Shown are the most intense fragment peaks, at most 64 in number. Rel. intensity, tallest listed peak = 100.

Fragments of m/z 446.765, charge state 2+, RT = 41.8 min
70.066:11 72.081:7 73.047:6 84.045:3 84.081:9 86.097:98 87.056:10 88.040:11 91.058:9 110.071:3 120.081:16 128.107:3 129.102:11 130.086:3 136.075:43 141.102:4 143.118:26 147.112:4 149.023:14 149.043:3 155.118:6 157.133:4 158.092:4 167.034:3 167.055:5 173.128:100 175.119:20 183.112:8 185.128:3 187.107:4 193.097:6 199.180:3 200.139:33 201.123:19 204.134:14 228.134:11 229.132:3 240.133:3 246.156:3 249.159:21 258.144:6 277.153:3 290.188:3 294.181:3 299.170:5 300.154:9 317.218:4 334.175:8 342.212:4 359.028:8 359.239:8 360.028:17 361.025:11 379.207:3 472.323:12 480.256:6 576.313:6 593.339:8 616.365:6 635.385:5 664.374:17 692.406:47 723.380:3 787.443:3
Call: SLGYILAR
Reliability: 0.99
Alternatives: none in contention
Mods: none
Monoisotopic mass: 891.5178 Da
Share of listed intensity explained: 55%
Cleavages seen: 6 of 7
Protein match: Uncharacterized protein (PTTT1_LOCUS26330, A0A8J9SXH1)
Protein's organism: Phaeodactylum tricornutum
Residues the ladder does not order: S1-L2
Assigned peaks: immonium L/I at 86.097, immonium Y at 136.075, int(LA-28) at 157.133, y1-17 at 158.092, a2 at 173.128, y1 at 175.119, b2-18 at 183.112, int(LA) at 185.128, b2 at 201.123, b3-18 at 240.133, y2 at 246.156, int(YI-28) at 249.159, b3 at 258.144, int(YI) at 277.153, int(LGY) at 334.175, y3-17 at 342.212, y3 at 359.239, y4 at 472.323, y5 at 635.385, y6 at 692.406

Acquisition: The sample derives from Phaeodactylum tricornutum. Sample details: material: cells. Peptides were produced with trypsin as the protease. The instrument in this experiment was Q Exactive Plus.